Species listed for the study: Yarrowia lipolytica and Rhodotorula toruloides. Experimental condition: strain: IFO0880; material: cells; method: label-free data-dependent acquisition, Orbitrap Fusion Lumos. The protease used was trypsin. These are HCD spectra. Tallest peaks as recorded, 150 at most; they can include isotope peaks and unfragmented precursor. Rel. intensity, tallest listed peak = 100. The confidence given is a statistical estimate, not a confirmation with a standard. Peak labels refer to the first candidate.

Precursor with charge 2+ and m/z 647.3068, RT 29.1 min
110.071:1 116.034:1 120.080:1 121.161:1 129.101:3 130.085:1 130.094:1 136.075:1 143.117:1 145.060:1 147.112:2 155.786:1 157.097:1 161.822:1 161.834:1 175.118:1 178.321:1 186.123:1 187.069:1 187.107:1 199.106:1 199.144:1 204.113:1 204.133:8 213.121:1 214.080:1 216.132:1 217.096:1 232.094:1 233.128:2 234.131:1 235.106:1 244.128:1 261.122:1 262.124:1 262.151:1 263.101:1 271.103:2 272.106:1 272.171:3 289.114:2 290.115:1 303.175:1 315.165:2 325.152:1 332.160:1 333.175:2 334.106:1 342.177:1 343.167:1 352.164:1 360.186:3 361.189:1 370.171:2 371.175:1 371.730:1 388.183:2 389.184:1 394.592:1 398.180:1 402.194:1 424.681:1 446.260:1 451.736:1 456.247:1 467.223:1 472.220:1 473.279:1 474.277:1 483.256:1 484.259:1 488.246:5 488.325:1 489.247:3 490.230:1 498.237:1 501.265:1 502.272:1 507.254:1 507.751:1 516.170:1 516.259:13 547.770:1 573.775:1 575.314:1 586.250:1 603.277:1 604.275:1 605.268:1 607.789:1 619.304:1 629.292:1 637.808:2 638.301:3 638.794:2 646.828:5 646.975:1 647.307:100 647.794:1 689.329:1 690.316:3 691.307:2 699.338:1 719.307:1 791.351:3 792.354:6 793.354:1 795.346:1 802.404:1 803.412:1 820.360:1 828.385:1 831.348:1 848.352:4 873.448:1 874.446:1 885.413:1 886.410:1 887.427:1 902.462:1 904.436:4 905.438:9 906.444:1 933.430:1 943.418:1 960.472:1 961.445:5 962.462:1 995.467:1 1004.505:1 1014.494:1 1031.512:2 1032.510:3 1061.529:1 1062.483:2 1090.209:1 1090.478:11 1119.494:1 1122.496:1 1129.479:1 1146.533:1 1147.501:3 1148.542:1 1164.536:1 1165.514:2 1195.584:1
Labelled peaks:
| m/z | ion |
|---|---|
| 120.080 | imm(F) |
| 129.101 | y1-H2O |
| 130.085 | y1-NH3 |
| 147.112 | y1 |
| 186.123 | y2-H2O |
| 187.069 | internal-EG |
| 187.107 | y2-NH3 |
| 204.133 | y2 |
| 235.106 | a2 |
| 263.101 | b2 |
| 315.165 | y3-H2O |
| 333.175 | y3 |
| 424.681 | b7++ |
| 446.260 | y4 |
| 451.736 | y8++ |
| 472.220 | b8-H2O++ |
| 507.254 | y9-H2O++ |
| 507.751 | y9-H2O++ iso1 |
| 516.259 | y9++ |
| 573.775 | y10++ |
| 605.268 | b5 |
| 638.301 | p-H2O++ |
| 638.794 | p-NH3++ |
| 647.307 | p++ |
| 719.307 | b6 |
| 820.360 | a7 |
| 848.352 | b7 |
| 902.462 | y8 |
| 943.418 | b8-H2O |
| 961.445 | b8 |
| 1014.494 | y9-NH3 |
| 1031.512 | y9 |
| 1032.510 | y9 iso1 |
| 1062.483 | a9 |
| 1090.478 | b9 |
| 1129.479 | b10-H2O |
| 1146.533 | y10 |
| 1147.501 | b10 |
Likeliest peptide: FDEGRNELEGK - 0.99
Modified residues: none | Chemical formula: C54H84N16O21 | Mass error: -0.5 ppm | Share of listed intensity explained: 64% | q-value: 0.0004 | Observed mass: 1292.599 Da